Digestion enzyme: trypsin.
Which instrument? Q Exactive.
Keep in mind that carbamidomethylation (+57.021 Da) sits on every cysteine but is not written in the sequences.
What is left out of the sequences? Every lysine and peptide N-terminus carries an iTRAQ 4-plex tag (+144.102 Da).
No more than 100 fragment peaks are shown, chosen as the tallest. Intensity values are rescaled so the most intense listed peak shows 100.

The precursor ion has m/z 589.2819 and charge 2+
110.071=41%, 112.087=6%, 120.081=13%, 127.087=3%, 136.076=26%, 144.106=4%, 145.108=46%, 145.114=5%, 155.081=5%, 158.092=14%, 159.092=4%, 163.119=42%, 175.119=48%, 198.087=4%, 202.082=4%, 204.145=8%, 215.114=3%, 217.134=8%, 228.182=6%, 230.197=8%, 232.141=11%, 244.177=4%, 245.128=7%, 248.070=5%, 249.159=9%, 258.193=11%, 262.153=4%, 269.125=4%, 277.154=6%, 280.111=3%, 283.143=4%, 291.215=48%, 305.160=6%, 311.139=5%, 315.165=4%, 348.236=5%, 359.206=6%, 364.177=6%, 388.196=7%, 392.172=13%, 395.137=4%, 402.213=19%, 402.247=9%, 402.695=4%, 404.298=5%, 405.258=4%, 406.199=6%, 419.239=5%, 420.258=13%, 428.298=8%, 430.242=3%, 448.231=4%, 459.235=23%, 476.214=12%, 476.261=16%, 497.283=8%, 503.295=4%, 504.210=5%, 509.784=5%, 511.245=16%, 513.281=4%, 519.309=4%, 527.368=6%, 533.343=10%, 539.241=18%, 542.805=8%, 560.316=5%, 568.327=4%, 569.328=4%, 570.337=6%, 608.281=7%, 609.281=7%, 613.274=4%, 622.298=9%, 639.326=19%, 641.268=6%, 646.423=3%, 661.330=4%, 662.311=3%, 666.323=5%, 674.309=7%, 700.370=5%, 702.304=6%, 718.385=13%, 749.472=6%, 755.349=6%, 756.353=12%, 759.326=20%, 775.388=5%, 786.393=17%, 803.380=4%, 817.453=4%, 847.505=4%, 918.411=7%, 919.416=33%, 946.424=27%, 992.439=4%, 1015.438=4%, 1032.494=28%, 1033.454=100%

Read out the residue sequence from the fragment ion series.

The precursor sits at m/z 589.2819 with charge 2+, so the neutral mass is 1176.549 Da.

y series, read from the C-terminus, starting from water plus a proton (19.018):
y1 175.119: +156.101 = R
y3 419.239: +244.120 = tentatively F + P, or L/I + M, order unknown
y4 476.261: +57.022 = G
y5 639.326: +163.065 = Y
y6 786.393: +147.067 = F
y7 946.424: +160.031 = C(+57.02)
Final y -> MH+: 231.13 = S with the terminal +144.10

b ions in order from the N-terminus, measured from a proton (1.007):
b1 232.141: +231.134 = S with the terminal +144.10
b2 392.172: +160.031 = C(+57.02)
b3 539.241: +147.069 = F
b4 702.304: +163.063 = Y
b5 759.326: +57.022 = G
Remaining mass between the last b ion and MH+ - H2O: 400.22 = an unread stretch

Sequence with mass gaps: SCFYG(244.120 Da)R.

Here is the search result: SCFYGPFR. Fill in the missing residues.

244.120: PF, 244.121 by calculation
Total: 1176.551 Da calculated, 1176.549 Da from the precursor.

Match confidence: very strong, 99%
Fragment matches: y1 = 175.12; tag ion = 145.11; y7 = 946.42; immonium Y = 136.08; y4-NH3 = 459.24; b5 = 759.33; y3-NH3 = 402.21; y5 = 639.33; b3 = 539.24; y6 = 786.39; y4 = 476.26; a3 = 511.25; y1-NH3 = 158.09; b2 = 392.17; immonium F = 120.08; b1 = 232.14; y5-NH3 = 622.30; a1 = 204.15; a4 = 674.31; a2 = 364.18; b4 = 702.30; y2-NH3 = 305.16; immonium R-NH3 = 112.09; y3 = 419.24